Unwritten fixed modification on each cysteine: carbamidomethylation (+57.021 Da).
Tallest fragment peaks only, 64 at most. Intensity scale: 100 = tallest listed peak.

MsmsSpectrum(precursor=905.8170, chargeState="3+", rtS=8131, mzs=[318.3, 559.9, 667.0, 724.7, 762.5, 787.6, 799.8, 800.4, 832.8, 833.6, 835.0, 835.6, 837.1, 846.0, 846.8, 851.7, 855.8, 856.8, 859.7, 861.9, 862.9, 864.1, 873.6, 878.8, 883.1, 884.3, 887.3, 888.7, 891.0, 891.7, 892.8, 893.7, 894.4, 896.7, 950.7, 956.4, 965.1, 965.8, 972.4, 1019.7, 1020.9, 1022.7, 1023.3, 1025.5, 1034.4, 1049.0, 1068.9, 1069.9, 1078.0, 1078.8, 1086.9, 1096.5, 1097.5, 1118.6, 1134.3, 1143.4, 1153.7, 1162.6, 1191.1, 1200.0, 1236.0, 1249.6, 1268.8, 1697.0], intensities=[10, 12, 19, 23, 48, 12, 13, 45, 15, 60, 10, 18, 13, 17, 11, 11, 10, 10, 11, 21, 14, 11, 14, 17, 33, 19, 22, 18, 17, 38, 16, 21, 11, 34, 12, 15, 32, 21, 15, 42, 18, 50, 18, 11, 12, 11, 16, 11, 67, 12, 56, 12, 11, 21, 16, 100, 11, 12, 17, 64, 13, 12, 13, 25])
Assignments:
ion	m/z
y6	762.5
y7 +E	891.7
y8 +K	1019.7
y9 +V	1118.6
y9(2+)	559.9
y11(2+) +TL	667.0
y12(2+) +D	724.7
y15(2+) +AGD	846.0
y16(2+) +T	896.7
y17(2+) +H	965.1
y18(2+) +D	1022.7
y19(2+) +Q	1086.9
y20(2+) +L	1143.4
y21(2+) +I	1200.0
y21(3+)	800.4
y22(2+) +V	1249.6
y22(3+)	833.6
b3 +AFV	318.3
b7	787.6
b10 +HTA	1096.5
b11 +G	1153.7
b12 +D	1268.8
b15(2+) +DTL	799.8
b16 +V	1697.0
b19(2+) +KEL	1034.4
b21(2+) +QQ	1162.6
b22(2+) +F	1236.0
y7-H2O	873.6
y20-H2O(2+)	1134.3
y7 iso1	892.8
y8 iso1	1020.9
ID: AFVILQDHTAGDDTLVKELQQFVK (confidence 0.99)
Modified residues: none
Calculated mass: 2714.4279 Da
Precursor mass error: +0.5 ppm
Bond coverage: 19 of 23
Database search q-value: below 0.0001
Protein match: Putative long chain fatty acid-CoA ligase VraA (NWMN_2506, A0A0H3KAL4)
Location: 469-492
Protein's organism: Staphylococcus aureus
Order not fixed by the main ion series: A1-F2, T14-L15, V23-K24

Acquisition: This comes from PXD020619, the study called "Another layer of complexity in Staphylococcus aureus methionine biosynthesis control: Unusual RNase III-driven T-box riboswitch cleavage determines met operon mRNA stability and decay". The biological source of the sample is Staphylococcus aureus subsp. aureus str. Newman. Experimental condition: strain: Newman; material: cells; medium: chemically defined medium without methionine; treatment: methionine addition after methionine deprivation; dose: 10 mM methionine; time: 60 min after methionine addition; method: Orbitrap Elite, label-free. The proteins were cleaved with trypsin. For these spectra the fragmentation method was CID. Fragments were measured at unit resolution, so match them within 0.5 m/z.